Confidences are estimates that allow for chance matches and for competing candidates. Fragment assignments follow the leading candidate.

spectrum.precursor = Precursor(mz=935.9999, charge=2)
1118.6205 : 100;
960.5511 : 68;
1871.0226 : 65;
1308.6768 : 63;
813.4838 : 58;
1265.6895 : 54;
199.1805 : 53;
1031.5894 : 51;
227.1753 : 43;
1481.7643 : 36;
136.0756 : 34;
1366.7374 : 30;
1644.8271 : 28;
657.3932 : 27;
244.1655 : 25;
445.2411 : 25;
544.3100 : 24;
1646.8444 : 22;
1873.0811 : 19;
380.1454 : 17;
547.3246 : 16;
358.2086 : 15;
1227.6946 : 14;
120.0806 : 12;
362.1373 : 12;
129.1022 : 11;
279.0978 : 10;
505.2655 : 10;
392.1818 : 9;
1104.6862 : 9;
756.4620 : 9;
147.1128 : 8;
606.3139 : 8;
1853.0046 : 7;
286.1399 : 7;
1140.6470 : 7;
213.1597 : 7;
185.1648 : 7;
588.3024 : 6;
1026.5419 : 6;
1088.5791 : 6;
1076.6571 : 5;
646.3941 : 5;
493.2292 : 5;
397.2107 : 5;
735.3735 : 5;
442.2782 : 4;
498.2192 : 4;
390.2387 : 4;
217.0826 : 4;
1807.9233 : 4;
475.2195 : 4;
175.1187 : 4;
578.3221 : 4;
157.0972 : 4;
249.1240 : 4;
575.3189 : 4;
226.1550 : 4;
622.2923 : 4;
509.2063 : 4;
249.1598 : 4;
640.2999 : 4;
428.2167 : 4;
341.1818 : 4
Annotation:
- 1118.6205: y11
- 960.5511: y9
- 813.4838: y8
- 1265.6895: y12
- 199.1805: a2
- 1031.5894: y10
- 227.1753: b2
- 1481.7643: y14
- 136.0756: imm Y
- 1366.7374: y13
- 1644.8271: y15
- 657.3932: y6
- 244.1655: y2
- 445.2411: y4
- 544.3100: y5
- 380.1454: int YDT
- 358.2086: y3
- 120.0806: imm F
- 362.1373: int YDT-H2O
- 129.1022: y1-H2O
- 279.0978: int YD
- 505.2655: b4
- 392.1818: int LYD
- 756.4620: y7
- 147.1128: y1
- 606.3139: b5
- 213.1597: int VI
- 185.1648: int VI-CO
- 588.3024: b5-H2O
- 493.2292: int LYDT
- 735.3735: b6-H2O
- 390.2387: b3
- 217.0826: int DT
- 578.3221: a5
- 157.0972: int GV
- 249.1240: int TF
- 226.1550: y2-H2O
- 428.2167: y4-NH3
- 341.1818: y3-NH3
Peptide call: LLYDTFSAFGVIVSNPK
Certainty: very strong, 99%
Formula: C89H135N19O25
Matched intensity: 74%
Bonds covered: 15 of 16
Neutral mass: 1869.985 Da

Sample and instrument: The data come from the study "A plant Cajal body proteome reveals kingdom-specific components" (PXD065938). The sample analysed here came from Nicotiana benthamiana. Conditions of this sample: material: leaf nuclear fractions and isolated Cajal bodies; extract: fluorescence-activated sorted nuclei and particles, crosslink reversed; method: label-free, Orbitrap Exploris 480, top20 HCD; pooled peak list. The digesting enzyme was trypsin. Multiply charged fragments may be listed at their singly charged m/z, since the data were charge-deconvoluted.